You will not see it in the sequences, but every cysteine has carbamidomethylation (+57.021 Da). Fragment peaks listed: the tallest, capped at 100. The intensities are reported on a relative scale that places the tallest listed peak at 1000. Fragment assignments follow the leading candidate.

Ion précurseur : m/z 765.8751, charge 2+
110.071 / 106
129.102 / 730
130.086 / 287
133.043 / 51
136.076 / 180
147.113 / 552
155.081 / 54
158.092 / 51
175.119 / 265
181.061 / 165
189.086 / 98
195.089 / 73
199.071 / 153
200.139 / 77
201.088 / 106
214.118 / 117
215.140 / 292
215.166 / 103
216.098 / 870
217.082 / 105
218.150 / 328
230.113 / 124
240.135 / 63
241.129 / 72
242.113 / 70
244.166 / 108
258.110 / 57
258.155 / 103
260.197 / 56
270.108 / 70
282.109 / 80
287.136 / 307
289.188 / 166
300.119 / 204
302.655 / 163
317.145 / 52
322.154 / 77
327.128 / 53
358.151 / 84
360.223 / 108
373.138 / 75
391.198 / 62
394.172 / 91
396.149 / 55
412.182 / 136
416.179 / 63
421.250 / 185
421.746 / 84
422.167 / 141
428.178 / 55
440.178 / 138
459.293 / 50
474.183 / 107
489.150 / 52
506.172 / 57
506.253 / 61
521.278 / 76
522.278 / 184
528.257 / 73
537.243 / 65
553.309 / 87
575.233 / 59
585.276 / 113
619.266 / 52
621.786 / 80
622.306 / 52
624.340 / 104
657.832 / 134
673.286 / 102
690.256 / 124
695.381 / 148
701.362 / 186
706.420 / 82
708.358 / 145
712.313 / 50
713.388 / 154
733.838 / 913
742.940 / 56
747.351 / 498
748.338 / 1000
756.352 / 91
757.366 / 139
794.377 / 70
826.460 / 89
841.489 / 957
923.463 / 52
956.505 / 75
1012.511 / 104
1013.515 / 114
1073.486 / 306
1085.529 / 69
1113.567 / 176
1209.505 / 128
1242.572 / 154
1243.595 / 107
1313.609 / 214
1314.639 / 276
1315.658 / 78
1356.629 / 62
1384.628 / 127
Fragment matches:
ion	m/z
y1 +K	147.113
y2 +A	218.150
y3 +A	289.188
y4 +A	360.223
y5 +V	459.293
y8 +PRE	841.489
y8(2+)	421.250
y9 +D	956.505
y12 +TQE	1314.639
y12(2+)	657.832
y13(2+) +T	708.358
b2 +DT	217.082
b5 +TQE	575.233
b6 +D	690.256
b11	1242.572
b11(2+)	621.786
b12 +A	1313.609
b13 +A	1384.628
y1-18	129.102
y1-17	130.086
y2-18	200.139
b2-18	199.071
b3-18	300.119
b4-18	428.178
a2	189.086
precursor-17(2+)	757.366
internal-AAA	214.118
internal-QED	373.138
internal-TQED	474.183
internal-PREVA	553.309
Leading candidate: DTTQEDPREVAAAK
Match confidence: high, 99%
Modified residues: none
Share of listed intensity explained: 37%
Cleavages seen: 9 of 13
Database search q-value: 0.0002
Source protein: Succinate--CoA ligase [ADP-forming] subunit beta, mitochondrial (LOC100835038, I1IBP6)
Position in protein: 269-282
Observed mass: 1529.736 Da

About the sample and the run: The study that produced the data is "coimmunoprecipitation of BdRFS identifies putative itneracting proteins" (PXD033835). Species of origin: Brachypodium distachyon. Recorded for this sample: material: leaf; health: healthy; extract: co-immunoprecipitation eluate, in-gel trypsin digest. Proteolysis: trypsin. These are HCD spectra acquired on Q Exactive HF.